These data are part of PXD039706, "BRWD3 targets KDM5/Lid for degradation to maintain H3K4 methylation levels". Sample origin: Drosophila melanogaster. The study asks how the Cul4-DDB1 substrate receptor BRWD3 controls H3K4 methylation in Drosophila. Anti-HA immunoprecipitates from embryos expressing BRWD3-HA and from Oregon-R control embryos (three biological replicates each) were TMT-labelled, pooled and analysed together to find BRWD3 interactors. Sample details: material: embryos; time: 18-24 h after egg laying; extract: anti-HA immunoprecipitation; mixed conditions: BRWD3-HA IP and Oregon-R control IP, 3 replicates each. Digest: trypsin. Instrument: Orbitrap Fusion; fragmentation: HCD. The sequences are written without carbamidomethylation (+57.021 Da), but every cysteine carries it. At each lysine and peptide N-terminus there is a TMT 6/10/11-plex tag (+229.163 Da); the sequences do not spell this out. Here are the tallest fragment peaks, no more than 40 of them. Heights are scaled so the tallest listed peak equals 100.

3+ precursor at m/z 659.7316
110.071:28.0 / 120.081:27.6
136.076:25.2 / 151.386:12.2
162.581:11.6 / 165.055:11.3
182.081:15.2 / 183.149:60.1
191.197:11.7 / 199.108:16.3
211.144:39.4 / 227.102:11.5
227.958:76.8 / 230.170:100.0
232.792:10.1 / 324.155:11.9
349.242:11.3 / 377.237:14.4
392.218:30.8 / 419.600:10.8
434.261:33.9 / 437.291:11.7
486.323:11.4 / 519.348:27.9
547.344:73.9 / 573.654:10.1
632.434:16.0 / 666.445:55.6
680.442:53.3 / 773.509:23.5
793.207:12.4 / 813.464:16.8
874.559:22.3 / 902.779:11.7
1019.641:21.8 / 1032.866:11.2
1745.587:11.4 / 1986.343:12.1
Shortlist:
  FGLLLTQKPEPIY: high, 99%
Modifications: only the fixed ones; Error: -1.1 ppm; Intensity explained: 48%; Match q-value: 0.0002; Precursor neutral mass: 1976.173 Da; Residues the ladder does not order: Q7-K8, P9-E10, P11-I12
Ion assignments:
120.081 Imm-F
136.076 Imm-Y
182.081 y1
230.170 whole tag
324.155 internal-PEP
349.242 a1
377.237 b1
392.218 y3
434.261 b2
519.348 a3
547.344 b3
680.442 b8^2
773.509 b5
874.559 b6